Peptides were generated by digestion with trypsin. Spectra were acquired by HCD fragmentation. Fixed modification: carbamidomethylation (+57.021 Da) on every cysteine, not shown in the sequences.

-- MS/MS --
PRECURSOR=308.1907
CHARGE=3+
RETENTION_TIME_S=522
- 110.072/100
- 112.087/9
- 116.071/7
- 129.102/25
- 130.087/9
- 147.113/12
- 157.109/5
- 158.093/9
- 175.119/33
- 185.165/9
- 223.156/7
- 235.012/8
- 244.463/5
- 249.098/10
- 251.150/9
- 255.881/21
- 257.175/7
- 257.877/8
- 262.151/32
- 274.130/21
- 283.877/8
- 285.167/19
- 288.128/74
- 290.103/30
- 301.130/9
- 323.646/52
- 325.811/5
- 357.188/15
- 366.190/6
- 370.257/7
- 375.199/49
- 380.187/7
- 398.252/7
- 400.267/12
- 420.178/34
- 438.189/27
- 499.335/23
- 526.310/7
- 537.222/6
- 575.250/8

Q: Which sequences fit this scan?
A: RQLQHLK
Confidence: 0.95
Close rivals: none found

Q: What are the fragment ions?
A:
  110.072 H immonium
  129.102 y1-H2O+
  285.167 b2+
  147.113 y1+
  130.087 y1-NH3+
  112.087 R-NH3 immonium
  398.252 b3+
  526.310 b4+
  257.175 a2+
  370.257 a3+

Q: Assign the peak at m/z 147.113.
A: The ion y1+ gives the peak at m/z 147.113; it corresponds to the last residue (K), charge 1+.

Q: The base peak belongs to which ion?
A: The peak at m/z 110.072 is the ion H immonium, which here means the immonium ion of histidine.